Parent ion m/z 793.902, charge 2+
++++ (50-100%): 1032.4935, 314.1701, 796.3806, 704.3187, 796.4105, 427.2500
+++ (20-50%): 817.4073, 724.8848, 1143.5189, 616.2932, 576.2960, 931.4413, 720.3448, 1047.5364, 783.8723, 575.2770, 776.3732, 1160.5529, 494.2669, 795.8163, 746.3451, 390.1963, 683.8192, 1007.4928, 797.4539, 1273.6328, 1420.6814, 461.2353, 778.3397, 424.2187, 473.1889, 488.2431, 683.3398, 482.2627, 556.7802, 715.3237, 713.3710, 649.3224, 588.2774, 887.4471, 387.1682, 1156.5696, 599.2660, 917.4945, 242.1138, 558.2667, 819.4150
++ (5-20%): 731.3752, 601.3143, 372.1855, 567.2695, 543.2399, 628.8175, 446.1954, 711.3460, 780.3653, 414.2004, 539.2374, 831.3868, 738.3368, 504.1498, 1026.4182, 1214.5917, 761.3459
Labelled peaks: 390.1963 y(4); 461.2353 y(5); 575.2770 y(6); 704.3187 y(7); 817.4073 y(8); 931.4413 y(9); 1032.4935 y(10); 1160.5529 y(11); 1273.6328 y(12); 314.1701 b(3); 427.2500 b(4); 372.1855 y(4)-H2O; 1143.5189 y(11)-NH3
Best match: ALELQTNIENAGGEK - near certain
Chemical formula: C66H111N19O26; Calculated monoisotopic mass: 1585.7948 Da; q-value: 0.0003; Measured neutral mass: 1585.789 Da; Order taken from the database: A1-E3, G12-K15

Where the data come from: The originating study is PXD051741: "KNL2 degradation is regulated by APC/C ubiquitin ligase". The analysed material came from Arabidopsis thaliana. Experimental condition: extract: IgG bead affinity purification, in-gel tryptic digest. Peptides were generated by digestion with trypsin. The instrument used was maXis.